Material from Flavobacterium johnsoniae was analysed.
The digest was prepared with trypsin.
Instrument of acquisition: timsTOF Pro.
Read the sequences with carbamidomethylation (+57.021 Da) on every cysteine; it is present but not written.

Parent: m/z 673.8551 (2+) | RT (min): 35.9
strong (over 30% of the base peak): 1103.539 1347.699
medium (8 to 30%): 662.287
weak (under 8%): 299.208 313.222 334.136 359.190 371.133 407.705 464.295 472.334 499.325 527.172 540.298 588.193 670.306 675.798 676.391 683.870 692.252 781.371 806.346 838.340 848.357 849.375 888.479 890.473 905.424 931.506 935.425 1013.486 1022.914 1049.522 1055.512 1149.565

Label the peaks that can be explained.
359.190 y3
662.287 y6
935.425 y8
299.208 b3
499.325 b5
1103.539 b10

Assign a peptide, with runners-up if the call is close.
KAVLSWSDTDPK (prob. 99%)

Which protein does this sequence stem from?
DUF4861 domain-containing protein (SAMN05444388_11299, A0A1M5TZ31), residues 101 to 112.

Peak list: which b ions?
b3, b5 and b10.

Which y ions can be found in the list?
y3, y6 and y8.

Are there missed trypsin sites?
1 altogether: after K1.